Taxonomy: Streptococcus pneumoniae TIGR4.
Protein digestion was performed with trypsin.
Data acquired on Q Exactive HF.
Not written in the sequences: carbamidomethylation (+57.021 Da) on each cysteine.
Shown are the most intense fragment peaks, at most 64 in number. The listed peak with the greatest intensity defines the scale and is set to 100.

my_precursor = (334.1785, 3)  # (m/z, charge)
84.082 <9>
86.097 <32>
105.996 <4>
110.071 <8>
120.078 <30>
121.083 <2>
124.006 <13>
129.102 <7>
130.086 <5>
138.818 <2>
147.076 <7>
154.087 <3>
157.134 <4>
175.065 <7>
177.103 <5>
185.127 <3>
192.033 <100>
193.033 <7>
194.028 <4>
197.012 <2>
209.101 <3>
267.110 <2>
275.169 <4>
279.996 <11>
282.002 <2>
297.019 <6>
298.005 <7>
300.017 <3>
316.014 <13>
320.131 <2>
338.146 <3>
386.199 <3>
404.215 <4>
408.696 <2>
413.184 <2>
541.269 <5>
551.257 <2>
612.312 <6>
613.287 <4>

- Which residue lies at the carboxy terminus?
  Lysine (K).

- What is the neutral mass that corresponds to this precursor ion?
  The m/z less the proton mass (1.00728), all multiplied by 3, is 999.514 Da.

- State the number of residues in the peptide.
  10 amino acid residues.

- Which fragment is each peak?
  275.169 y3 +AGK; 404.215 y4 +E; 541.269 y5 +H; 612.312 y6 +A; 408.696 y8^2 +GF; 185.127 b2 +IA; 129.102 y1-H2O; 130.086 y1-NH3; 386.199 y4-H2O; 157.134 a2; 320.131 AHE-H2O internal; 338.146 AHE internal; 84.082 imm. K-NH3; 86.097 imm. L/I; 110.071 imm. H; 120.078 imm. F; 121.083 imm. F 13C

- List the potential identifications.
  1. IAGFAHEAGK, 0.99

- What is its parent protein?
  GTPase Der (der, P64062), residues 278 to 287.

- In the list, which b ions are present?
  b2.

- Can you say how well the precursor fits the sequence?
  The m/z should be 334.1785 in theory, so the error is -0.1 ppm.

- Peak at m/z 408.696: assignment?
  m/z 408.696 is identified as y8^2, representing the last 8 residues (GFAHEAGK), charge 2+.